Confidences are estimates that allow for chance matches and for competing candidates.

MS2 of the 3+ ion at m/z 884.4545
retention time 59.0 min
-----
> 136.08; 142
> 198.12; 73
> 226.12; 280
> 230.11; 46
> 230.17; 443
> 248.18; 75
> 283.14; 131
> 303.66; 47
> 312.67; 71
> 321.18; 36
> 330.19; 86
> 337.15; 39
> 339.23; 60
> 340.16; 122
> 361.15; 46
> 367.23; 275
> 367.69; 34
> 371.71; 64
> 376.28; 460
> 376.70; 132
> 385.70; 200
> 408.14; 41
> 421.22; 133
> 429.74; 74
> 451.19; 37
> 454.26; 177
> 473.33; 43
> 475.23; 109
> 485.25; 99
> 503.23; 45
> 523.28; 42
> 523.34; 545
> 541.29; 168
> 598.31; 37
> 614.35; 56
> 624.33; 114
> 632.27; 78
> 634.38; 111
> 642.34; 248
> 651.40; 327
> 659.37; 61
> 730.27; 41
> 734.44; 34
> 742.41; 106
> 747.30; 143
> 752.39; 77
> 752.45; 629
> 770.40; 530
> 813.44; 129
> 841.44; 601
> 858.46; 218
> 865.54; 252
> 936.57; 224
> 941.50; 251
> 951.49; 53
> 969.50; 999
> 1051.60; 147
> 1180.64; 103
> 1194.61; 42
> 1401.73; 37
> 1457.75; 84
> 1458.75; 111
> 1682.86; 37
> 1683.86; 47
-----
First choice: [+229.1629]-HSSTQAQPQGGYEDALTQFK[+229.1629] - high, 99%
Modifications: a TMT 6/10/11-plex tag on the N-terminus and a TMT 6/10/11-plex tag on K20
Formula: C110[13C]8H181N29[15N]2O38
Precursor error: +0.9 ppm
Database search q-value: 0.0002
Measured neutral mass: 2650.342 Da
Residues the ladder does not order: P8-Q9, G10-Y12
Explained peaks:
376.28  y1 +K[+229.1629]
523.34  y2 +F
651.40  y3 +Q
752.45  y4 +T
865.54  y5 +L
936.57  y6 +A
1051.60  y7 +D
1180.64  y8 +E
1457.75  y11 +GGY
1682.86  y13 +PQ
367.23  b1 +[+229.1629]-H
454.26  b2 +S
541.29  b3 +S
642.34  b4 +T
770.40  b5 +Q
385.70  b5^2
841.44  b6 +A
421.22  b6^2
969.50  b7 +Q
485.25  b7^2
1194.61  b9 +PQ
634.38  y3-17
734.44  y4-18
523.28  b3-18
624.33  b4-18
312.67  b4-18^2
752.39  b5-18
376.70  b5-18^2
951.49  b7-18
339.23  a1
614.35  a4
742.41  a5
813.44  a6
941.50  a7
198.12  int QP-28
226.12  int QP
230.11  int TQ
283.14  int PQG
340.16  int PQGG
408.14  int YED
503.23  int PQGGY
632.27  int PQGGYE
136.08  imm(Y)
230.17  tag ion
1458.75  y11 13C
1683.86  y13 13C

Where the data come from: Organism(s): Drosophila melanogaster. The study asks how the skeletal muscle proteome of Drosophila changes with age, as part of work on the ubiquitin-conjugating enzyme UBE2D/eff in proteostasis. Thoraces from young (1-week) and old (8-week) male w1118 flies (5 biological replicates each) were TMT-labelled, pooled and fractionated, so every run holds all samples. Conditions of this sample: run type: fraction series; strain: w1118; material: thorax (skeletal muscle), male; mixed conditions: age 1 week and 8 weeks; fraction: 14. Digestion enzyme: trypsin. Instrument = Orbitrap Fusion; fragmentation = HCD.